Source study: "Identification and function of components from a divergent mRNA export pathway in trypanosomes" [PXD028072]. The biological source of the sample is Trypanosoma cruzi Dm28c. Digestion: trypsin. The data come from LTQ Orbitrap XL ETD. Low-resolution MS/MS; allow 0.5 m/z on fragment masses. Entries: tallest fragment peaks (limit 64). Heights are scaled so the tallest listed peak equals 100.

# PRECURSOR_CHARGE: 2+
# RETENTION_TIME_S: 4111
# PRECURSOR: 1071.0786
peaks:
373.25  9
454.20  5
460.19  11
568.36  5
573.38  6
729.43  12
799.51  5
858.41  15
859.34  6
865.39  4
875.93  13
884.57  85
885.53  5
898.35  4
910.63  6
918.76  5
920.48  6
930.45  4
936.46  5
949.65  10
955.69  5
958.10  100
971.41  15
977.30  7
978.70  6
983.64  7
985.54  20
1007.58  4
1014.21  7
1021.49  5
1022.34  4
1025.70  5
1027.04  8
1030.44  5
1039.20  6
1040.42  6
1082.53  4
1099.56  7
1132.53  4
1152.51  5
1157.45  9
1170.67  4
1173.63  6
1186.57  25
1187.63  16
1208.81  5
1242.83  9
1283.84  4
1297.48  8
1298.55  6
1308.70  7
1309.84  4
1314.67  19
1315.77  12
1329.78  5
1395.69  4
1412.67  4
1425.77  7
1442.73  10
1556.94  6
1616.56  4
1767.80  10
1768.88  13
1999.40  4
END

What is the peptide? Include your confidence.
LLFPDLQQSQIEGVLSPEK
Assignment confidence: 0.99
Could also be: n/a

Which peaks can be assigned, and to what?
| m/z | ion |
|---|---|
| 373.25 | y3 |
| 454.20 | b4-17 |
| 460.19 | y4 |
| 568.36 | b5-18 |
| 573.38 | y5 |
| 729.43 | y7 |
| 799.51 | a7 |
| 858.41 | y8 |
| 859.34 | y8 M+1 |
| 875.93 | y16-18^2+ or y16-17^2+ |
| 884.57 | y16^2+ |
| 958.10 | y17^2+ |
| 971.41 | y9 |
| 1082.53 | y10-17 |
| 1099.56 | y10 |
| 1152.51 | b10-18 |
| 1170.67 | b10 |
| 1186.57 | y11 |
| 1187.63 | y11 M+1 |
| 1314.67 | y12 |
| 1315.77 | y12 M+1 |
| 1395.69 | b12-17 |
| 1412.67 | b12 |
| 1425.77 | y13-17 |
| 1442.73 | y13 |
| 1767.80 | y16 |
| 1768.88 | b16 |

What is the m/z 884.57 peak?
The signal at m/z 884.57 is annotated y16^2+: the last 16 residues (PDLQQSQIEGVLSPEK), charge 2+.

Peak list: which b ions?
b10, b12 and b16.

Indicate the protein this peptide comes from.
MGT2 magnesium transporter (TCDM_10333, V5B7S4), residues 77 to 95.